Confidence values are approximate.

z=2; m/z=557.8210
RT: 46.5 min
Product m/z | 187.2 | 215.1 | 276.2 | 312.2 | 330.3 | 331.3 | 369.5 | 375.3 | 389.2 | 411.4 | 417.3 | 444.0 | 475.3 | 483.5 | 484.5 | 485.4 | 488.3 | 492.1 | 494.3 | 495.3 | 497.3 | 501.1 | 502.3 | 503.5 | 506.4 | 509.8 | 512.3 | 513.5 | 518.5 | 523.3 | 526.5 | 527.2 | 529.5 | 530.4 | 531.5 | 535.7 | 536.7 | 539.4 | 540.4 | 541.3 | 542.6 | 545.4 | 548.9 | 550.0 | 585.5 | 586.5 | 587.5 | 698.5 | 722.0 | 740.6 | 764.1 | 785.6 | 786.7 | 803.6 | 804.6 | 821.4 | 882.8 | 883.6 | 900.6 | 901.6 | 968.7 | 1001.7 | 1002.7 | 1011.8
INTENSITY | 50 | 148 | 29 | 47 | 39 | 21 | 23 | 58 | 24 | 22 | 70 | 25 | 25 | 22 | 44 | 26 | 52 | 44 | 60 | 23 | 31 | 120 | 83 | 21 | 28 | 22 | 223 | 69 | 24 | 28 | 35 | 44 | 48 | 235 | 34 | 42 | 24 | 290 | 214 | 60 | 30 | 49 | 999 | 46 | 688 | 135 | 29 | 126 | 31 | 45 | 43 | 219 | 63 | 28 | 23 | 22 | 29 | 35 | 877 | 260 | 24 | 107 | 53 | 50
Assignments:
m/z 276.2: y2 +EK
m/z 375.3: y3 +V
m/z 585.5: y5 +PI
m/z 698.5: y6 +L
m/z 785.6: y7 +S
m/z 900.6: y8 +D
m/z 1001.7: y9 +T
m/z 215.1: b2 +LT
m/z 330.3: b3 +D
m/z 417.3: b4 +S
m/z 530.4: b5 +L
m/z 740.6: b7 +PI
m/z 968.7: b9 +VE
m/z 883.6: y8-17
m/z 312.2: b3-18
m/z 512.3: b5-18
m/z 187.2: a2
m/z 548.9: prec-18^2
m/z 513.5: b5-18 M+1
m/z 531.5: b5 M+1
m/z 586.5: y5 M+1
m/z 786.7: y7 M+1
m/z 901.6: y8 M+1
m/z 1002.7: y9 M+1
Candidate sequences:
* LTDSLPIVEK, 0.99
Mods: none
Elemental formula: C50H87N11O17
Intensity explained: 71%
Bond coverage: 8 of 9
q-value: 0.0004
Protein match: Uncharacterized protein (SAMN02745229_04058, A0A1M6GAR0)
Position in protein: 145-154
Taxon: Butyrivibrio fibrisolvens
Neutral mass: 1113.627 Da
Residues the ladder does not order: P6-I7

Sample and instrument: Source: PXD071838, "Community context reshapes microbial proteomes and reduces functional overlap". Protease for the digest: trypsin. Fragmentation: CID. Fragment tolerance: 0.5 m/z.